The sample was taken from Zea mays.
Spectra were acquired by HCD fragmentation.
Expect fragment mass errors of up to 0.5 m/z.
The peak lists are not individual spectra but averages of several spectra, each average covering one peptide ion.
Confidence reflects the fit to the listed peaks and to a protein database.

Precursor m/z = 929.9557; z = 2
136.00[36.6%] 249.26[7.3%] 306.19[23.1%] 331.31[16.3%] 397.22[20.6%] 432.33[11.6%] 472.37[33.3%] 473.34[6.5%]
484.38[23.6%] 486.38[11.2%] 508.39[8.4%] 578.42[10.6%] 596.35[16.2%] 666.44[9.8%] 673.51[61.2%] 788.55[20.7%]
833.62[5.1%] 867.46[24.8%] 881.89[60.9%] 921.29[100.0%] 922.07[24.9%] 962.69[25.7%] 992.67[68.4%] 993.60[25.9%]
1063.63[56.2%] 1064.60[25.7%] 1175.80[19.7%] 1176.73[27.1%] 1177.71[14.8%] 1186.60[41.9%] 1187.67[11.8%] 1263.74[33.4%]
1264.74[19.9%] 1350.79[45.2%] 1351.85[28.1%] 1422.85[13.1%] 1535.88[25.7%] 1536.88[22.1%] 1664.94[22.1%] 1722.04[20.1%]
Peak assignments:
- 331.31: y3
- 432.33: y4
- 673.51: y6
- 788.55: y7
- 992.67: y9
- 1063.63: y10
- 1176.73: y11
- 1263.74: y12
- 1350.79: y13
- 1535.88: y15
- 1664.94: y16
- 1722.04: y17
- 596.35: b6
- 867.46: b9
- 1186.60: b12
- 306.19: b3-H2O
- 578.42: b6-H2O
- 666.44: b7-NH3
- 921.29: precursor-H2O 2+
- 993.60: y9 13C
- 1064.60: y10 13C
- 1177.71: y11 13C
- 1187.67: b12 13C
- 1264.74: y12 13C
- 1351.85: y13 13C
- 1536.88: y15 13C
Interpretation: HGENASSLAGFDIQTVGR (very high)
Elemental formula: C78H123N25O28
Monoisotopic mass: 1857.8969 Da
Matched intensity: 73%
Bond coverage: 12 of 17